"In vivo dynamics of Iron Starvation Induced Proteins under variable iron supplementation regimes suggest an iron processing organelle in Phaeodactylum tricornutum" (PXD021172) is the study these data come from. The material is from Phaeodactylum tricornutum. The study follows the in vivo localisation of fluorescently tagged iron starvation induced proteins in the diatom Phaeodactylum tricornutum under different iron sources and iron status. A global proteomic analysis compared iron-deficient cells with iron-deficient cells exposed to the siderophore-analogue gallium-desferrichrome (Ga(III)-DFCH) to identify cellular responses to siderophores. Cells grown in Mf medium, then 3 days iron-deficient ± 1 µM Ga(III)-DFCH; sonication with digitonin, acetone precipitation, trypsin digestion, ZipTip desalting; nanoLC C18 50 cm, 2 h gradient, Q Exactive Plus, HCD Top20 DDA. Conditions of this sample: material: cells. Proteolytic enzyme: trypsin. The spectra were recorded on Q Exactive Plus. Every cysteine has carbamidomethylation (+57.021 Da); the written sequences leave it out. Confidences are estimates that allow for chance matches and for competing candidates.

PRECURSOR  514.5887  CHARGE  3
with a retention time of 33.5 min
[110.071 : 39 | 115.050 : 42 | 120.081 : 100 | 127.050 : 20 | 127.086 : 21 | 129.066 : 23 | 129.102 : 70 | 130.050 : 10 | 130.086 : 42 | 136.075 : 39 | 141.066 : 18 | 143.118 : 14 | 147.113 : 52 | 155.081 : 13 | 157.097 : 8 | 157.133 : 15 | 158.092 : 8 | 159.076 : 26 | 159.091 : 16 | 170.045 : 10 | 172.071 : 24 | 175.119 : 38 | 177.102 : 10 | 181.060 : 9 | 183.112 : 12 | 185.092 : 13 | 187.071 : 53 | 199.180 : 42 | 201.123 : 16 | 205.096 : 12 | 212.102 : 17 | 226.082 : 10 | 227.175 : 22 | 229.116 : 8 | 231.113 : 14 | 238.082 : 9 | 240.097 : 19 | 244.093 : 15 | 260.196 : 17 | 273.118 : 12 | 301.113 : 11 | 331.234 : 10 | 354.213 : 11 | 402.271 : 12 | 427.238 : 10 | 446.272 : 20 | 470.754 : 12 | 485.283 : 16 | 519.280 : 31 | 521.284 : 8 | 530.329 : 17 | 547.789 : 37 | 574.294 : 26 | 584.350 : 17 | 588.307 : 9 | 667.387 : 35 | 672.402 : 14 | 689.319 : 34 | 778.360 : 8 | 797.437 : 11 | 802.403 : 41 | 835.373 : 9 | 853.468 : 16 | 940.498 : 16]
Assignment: GGGEFGPSWHQAALK (0.99)
Mods: none
Chemical formula: C70H100N20O20
Monoisotopic mass: 1540.7423 Da
Share of listed intensity explained: 60%
Cleavages seen: 13 of 14
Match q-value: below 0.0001
From protein: Prolyl endopeptidase (PTTT1_LOCUS8870, A0A8J9S1I5)
Residues: 598-612
Observed mass: 1540.744 Da
Residues whose order the peaks leave open: none
Assignments:
- Imm-H, 110.071
- b2, 115.050
- Imm-F, 120.081
- internal GP-CO, 127.086
- y1-H2O, 129.102
- y1-NH3, 130.086
- y1, 147.113
- internal GP, 155.081
- internal PS-CO, 157.097
- internal GE-CO, 159.076
- Imm-W, 159.091
- b3, 172.071
- internal FG-CO, 177.102
- internal PS, 185.092
- internal GE, 187.071
- internal FG, 205.096
- internal GGE-H2O, 226.082
- internal GGE, 244.093
- y2, 260.196
- a4, 273.118
- b4, 301.113
- y3, 331.234
- y4, 402.271
- y7++, 427.238
- y8++, 470.754
- y9++, 519.280
- y5, 530.329
- y10++, 547.789
- y6, 667.387
- b14-H2O++, 689.319
- y7, 853.468
- y8, 940.498